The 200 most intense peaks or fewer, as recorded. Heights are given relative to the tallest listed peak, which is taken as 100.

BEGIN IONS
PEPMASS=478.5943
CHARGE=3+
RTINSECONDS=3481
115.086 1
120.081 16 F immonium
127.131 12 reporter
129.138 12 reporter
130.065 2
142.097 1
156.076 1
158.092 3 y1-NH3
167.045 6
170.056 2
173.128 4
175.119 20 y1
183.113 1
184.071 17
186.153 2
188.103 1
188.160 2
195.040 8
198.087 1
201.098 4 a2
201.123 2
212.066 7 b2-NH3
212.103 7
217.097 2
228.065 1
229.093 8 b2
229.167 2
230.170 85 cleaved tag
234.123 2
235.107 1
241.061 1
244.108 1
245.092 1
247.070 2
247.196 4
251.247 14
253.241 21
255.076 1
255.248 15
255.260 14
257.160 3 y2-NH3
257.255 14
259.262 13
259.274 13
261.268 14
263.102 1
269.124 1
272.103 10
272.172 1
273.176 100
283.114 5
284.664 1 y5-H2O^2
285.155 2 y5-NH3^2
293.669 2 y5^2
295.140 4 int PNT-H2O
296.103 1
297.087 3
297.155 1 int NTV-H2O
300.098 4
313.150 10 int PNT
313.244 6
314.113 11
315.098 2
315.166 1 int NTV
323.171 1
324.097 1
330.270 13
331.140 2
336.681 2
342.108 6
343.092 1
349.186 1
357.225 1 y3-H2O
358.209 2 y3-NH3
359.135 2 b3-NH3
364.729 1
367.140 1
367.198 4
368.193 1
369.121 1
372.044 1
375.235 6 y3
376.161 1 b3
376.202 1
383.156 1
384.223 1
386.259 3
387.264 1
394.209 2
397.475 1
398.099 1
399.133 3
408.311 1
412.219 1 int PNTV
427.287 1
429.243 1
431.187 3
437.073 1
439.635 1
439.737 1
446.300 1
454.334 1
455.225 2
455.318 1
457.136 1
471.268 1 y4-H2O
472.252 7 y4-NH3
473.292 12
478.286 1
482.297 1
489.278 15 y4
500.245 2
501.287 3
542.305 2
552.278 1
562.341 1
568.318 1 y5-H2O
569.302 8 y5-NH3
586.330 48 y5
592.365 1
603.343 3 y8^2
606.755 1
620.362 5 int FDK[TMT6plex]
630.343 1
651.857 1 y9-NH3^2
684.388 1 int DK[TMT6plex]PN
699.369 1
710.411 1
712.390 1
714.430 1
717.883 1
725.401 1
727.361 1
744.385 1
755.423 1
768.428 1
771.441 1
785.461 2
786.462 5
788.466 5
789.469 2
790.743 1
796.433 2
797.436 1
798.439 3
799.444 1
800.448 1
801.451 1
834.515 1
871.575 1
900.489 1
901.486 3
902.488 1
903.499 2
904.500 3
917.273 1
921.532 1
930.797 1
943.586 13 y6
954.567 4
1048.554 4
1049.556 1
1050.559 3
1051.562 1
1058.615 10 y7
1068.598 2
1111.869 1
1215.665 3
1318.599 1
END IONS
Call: NNFDK[TMT6plex]PNTVR
How sure: firm
Molecular formula: C59[13C]4H101N18[15N]O19 | Precursor error: -1.0 ppm | Explained intensity: 39% | Backbone bonds with an ion: 7 of 9 | Precursor neutral mass: 1432.761 Da | Order taken from the database: T8-V9

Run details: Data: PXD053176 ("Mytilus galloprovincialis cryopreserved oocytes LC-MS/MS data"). The material is from Mytilus galloprovincialis. Recorded for this sample: material: oocytes; multiplexed conditions: seawater control, DMSO 1.5 M, ethylene glycol 1.5 M, each cryoprotectant with flash freezing or monitored slow freezing; fraction: 3. Proteolysis: trypsin. The instrument used was LTQ Orbitrap Elite.